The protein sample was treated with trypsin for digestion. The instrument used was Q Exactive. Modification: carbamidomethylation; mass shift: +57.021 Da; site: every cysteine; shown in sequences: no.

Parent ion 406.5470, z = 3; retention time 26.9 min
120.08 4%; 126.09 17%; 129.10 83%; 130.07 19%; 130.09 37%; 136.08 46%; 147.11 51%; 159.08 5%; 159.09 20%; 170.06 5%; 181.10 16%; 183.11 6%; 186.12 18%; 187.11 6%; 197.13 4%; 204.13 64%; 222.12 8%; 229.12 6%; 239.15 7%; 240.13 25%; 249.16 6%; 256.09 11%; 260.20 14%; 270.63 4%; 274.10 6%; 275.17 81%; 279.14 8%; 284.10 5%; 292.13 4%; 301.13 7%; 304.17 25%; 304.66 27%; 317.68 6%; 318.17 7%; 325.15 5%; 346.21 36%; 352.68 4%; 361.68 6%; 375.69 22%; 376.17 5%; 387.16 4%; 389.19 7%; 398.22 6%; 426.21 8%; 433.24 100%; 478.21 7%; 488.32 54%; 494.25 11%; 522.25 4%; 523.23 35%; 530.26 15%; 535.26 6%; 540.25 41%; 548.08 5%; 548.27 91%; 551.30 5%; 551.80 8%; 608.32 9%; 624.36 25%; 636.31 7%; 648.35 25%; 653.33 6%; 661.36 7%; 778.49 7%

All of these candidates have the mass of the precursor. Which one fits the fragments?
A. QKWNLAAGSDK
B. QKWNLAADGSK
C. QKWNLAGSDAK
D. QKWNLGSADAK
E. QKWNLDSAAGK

E fits best. b and y ions matched in the spectrum: 5 for A, 5 for B, 5 for C, 5 for D and 8 for E.

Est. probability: 99%
Identified fragments: [(147.11, "y1"), (204.13, "y2"), (275.17, "y3"), (346.21, "y4"), (433.24, "y5"), (548.27, "y6"), (222.12, "b3++"), (279.14, "b4++"), (129.10, "y1-H2O"), (130.09, "y1-NH3"), (186.12, "y2-H2O"), (187.11, "y2-NH3"), (530.26, "y6-H2O"), (239.15, "b2-H2O"), (240.13, "b2-NH3"), (120.08, "b2-H2O++"), (426.21, "b3-NH3"), (540.25, "b4-NH3"), (270.63, "b4-NH3++"), (159.08, "int SA"), (229.12, "int LD"), (256.09, "int DSA-H2O"), (274.10, "int DSA"), (301.13, "int WN"), (159.09, "W immonium")]